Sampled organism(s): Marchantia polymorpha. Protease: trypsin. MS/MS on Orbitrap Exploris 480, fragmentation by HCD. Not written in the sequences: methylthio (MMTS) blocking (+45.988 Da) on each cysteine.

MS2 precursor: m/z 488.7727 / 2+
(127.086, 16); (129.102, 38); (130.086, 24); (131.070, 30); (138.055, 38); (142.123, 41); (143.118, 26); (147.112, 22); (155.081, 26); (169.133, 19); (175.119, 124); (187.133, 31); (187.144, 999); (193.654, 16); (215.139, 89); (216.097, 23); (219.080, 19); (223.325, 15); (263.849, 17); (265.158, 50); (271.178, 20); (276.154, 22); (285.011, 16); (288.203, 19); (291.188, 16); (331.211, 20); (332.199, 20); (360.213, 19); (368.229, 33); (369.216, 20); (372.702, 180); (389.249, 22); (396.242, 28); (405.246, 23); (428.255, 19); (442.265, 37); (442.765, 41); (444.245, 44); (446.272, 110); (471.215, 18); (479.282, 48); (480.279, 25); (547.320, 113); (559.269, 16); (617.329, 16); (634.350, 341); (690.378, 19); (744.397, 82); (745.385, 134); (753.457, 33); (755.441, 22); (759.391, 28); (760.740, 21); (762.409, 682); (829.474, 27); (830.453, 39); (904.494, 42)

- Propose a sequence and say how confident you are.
  TIQSTGTIR [secure]

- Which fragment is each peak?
  * 175.119 = y1
* 288.203 = y2
* 389.249 = y3
* 446.272 = y4
* 547.320 = y5
* 634.350 = y6
* 762.409 = y7
* 215.139 = b2
* 271.178 = y2-17
* 265.158 = y5-18^2
* 617.329 = y6-17
* 744.397 = y7-18
* 745.385 = y7-17
* 372.702 = y7-18^2
* 187.144 = a2
* 216.097 = QS internal